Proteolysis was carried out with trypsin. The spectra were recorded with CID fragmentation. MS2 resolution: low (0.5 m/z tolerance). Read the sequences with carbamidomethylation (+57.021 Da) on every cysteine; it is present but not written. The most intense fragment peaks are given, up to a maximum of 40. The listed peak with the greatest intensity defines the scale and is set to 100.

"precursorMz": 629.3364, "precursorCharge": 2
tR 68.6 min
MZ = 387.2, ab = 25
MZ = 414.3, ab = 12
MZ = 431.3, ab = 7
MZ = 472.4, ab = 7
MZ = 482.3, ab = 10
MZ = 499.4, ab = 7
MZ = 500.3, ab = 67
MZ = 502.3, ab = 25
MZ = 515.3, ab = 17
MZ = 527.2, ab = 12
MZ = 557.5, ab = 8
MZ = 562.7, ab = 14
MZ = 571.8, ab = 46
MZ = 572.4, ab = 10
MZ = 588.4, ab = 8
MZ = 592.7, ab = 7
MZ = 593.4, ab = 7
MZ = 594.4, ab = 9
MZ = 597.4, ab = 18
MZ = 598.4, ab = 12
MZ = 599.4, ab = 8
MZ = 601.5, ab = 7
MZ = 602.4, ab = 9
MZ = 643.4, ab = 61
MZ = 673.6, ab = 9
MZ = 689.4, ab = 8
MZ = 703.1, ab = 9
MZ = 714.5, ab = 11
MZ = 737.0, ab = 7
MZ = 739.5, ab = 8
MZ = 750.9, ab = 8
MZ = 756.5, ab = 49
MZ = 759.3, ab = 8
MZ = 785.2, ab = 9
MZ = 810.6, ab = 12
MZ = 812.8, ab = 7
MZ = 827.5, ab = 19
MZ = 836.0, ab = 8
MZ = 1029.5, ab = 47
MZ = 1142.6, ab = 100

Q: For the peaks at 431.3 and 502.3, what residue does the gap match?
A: With a residue mass of 71.0, alanine (A) matches the gap of 71.0.

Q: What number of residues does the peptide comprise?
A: Residue count: 13.

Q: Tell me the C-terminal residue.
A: P = proline.

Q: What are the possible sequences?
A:
  QSSGLAVIASDLP	confident

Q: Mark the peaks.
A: 431.3 y(4)+, 502.3 y(5)+, 714.5 y(7)+, 643.4 b(7)+, 756.5 b(8)+, 827.5 b(9)+, 1029.5 b(11)+, 1142.6 b(12)+, 597.4 y(6)-H2O+, 527.2 b(6)-NH3+, 739.5 b(8)-NH3+